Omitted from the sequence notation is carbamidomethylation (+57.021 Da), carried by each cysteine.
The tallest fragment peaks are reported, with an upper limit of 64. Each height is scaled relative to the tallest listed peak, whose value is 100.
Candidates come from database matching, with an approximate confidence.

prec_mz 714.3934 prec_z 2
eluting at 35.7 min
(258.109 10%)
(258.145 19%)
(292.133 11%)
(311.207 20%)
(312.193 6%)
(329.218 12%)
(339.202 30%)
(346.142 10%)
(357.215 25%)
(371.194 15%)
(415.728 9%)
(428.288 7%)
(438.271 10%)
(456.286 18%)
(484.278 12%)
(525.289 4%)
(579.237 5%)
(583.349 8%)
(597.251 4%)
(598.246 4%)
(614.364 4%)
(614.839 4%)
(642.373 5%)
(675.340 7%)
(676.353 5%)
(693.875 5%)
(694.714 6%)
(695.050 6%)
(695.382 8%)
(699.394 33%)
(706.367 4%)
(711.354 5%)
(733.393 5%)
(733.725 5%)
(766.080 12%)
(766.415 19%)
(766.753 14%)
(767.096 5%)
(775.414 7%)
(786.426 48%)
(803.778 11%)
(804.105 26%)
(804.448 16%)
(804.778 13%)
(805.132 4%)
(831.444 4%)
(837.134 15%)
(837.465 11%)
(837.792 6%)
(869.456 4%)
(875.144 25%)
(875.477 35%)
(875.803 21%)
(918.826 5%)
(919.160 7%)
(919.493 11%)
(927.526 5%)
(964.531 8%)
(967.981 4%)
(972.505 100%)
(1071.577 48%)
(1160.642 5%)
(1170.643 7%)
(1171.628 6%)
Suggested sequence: VGTVVWSPLGWAR 90%
PTMs: none
Error: +0.1 ppm
Explained intensity: 42%
Protein: Oxidoreductase, aldo/keto reductase family (MXAN_7043, Q1CWR7)
Protein positions: 209-221
Protein's organism: Myxococcus xanthus
Measured neutral mass: 1426.772 Da
Fragment matches: 699.394: y6, 786.426: y7 +S, 972.505: y8 +W, 1071.577: y9 +V, 1170.643: y10 +V, 258.145: b3 +VGT, 357.215: b4 +V, 456.286: b5 +V, 339.202: b4-H2O, 438.271: b5-H2O, 329.218: a4, 428.288: a5

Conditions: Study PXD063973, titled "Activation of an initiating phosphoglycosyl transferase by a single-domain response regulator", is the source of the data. Sample organism: Myxococcus xanthus DK 1622. Sample details: strain: DK1622 background; material: cells. The peptides come from proteins digested with trypsin. For these measurements the instrument was Orbitrap Exploris 480 and fragmentation was done by HCD.